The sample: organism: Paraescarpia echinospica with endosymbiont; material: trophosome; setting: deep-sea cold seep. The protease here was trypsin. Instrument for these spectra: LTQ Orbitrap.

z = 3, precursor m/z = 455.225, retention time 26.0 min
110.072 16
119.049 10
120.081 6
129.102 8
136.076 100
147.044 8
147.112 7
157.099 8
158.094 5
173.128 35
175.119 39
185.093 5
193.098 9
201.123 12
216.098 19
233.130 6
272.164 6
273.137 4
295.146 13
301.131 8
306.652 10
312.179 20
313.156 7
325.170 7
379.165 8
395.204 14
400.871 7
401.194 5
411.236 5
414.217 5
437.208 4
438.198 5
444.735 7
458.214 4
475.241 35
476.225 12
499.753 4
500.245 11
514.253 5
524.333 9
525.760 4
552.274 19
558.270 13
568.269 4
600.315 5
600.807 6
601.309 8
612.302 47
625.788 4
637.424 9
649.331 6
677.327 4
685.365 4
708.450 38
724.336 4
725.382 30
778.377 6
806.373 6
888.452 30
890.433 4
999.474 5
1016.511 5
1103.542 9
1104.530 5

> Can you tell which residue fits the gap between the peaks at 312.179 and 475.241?
The gap amounts to 163.062; the matching residue is tyrosine (Y) at residue mass 163.063.

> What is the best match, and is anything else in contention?
YPSQYLHYHR
P(correct): 0.99
Alternative assignments: none found

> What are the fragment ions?
  110.072 H immonium
  136.076 Y immonium
  157.099 int. PS-CO
  158.094 y1-NH3+
  175.119 y1+
  185.093 int. PS
  216.098 int. SQ
  233.130 a2+
  273.137 int. HY-CO
  301.131 int. HY
  306.652 y4++
  312.179 y2+
  379.165 int. SQY
  400.871 y9+++
  414.217 int. YLH
  458.214 y3-NH3+
  475.241 y3+
  500.245 y7-NH3++
  552.274 y8++
  600.807 y9++
  601.309 y9++ isotope
  612.302 y4+
  725.382 y5+
  888.452 y6+
  999.474 y7-NH3+
  1016.511 y7+
  1103.542 y8+